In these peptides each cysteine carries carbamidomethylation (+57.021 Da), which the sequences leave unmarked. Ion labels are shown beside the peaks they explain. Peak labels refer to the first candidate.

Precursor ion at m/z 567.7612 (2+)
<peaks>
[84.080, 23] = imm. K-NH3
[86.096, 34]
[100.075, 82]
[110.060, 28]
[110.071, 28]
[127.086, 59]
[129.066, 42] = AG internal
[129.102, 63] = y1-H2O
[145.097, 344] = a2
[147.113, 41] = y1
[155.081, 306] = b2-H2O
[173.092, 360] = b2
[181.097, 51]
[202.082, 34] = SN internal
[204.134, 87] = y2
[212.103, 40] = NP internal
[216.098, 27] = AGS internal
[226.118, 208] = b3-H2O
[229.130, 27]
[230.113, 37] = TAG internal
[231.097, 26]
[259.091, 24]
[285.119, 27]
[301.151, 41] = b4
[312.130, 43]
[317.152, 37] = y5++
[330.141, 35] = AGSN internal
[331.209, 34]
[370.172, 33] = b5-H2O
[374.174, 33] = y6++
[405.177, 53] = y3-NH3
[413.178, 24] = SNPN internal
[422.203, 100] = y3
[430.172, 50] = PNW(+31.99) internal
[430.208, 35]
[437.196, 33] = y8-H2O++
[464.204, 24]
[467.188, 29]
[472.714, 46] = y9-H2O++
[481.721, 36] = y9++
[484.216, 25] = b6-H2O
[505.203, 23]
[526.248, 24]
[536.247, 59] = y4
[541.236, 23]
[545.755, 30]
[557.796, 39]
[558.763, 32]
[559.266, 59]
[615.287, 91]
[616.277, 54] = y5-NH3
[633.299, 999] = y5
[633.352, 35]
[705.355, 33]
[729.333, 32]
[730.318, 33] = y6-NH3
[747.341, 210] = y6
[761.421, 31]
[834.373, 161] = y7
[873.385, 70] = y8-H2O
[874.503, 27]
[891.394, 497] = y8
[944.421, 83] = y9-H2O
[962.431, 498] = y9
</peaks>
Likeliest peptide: ATAGSNPNW(+31.99)GK
ID confidence: 90%
Modified residues: dioxidation on W9
Chemical formula: C47H71N15O18
Precursor mass error: -2.0 ppm
Intensity explained: 82%
Cleavages seen: 9 of 10
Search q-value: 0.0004
Neutral mass: 1133.508 Da

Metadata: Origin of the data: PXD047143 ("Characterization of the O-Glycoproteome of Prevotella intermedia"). Material from Prevotella intermedia ATCC 25611 = DSM 20706 was analysed. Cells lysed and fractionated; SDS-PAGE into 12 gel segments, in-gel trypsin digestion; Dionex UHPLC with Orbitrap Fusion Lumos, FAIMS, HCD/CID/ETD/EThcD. Sample details: strain: ATCC 25611. Protein digestion was performed with trypsin. Mass spectrometer used: Orbitrap Fusion Lumos.